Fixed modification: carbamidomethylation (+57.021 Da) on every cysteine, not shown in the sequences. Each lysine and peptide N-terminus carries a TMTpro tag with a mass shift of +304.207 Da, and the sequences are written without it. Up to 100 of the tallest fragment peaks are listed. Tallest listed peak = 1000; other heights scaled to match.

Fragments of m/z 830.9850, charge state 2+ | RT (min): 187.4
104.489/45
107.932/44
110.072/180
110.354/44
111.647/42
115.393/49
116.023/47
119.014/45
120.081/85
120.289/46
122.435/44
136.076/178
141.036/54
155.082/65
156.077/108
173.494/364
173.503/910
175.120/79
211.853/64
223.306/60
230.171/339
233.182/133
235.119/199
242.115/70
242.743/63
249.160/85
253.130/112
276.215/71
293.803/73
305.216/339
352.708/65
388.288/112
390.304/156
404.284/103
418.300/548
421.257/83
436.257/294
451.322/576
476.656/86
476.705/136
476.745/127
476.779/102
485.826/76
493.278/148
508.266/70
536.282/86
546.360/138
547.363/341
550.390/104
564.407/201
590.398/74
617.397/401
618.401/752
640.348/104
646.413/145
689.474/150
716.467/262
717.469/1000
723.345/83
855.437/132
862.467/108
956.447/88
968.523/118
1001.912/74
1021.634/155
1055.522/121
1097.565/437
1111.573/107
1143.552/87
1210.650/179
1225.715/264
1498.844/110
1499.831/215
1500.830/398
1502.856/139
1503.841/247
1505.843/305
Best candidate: MGFGGTLEIK
Confidence in the match: 99%
Other candidates: none
Formula: C63[13C]14H127N13[15N]4O20S
Theoretical neutral mass: 1659.9515 Da
Explained intensity: 22%
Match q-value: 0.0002
Species: Mus musculus
Measured neutral mass: 1659.955 Da
Matched peaks: y1 = 451.322, b8 = 1097.565, tag ion = 305.216, b1 = 436.257, y9 = 1225.715, y2 = 564.407, b9 = 1210.650, y7 = 1021.634, b2 = 493.278, b6 = 855.437, b7 = 968.523, b3 = 640.348, F immonium = 120.081

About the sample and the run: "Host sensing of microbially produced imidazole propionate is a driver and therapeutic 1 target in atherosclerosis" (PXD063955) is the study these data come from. In terms of species, the sample is from Mus musculus. The digesting enzyme was trypsin. The mass spectrometer used was Orbitrap Fusion, with HCD as the fragmentation method.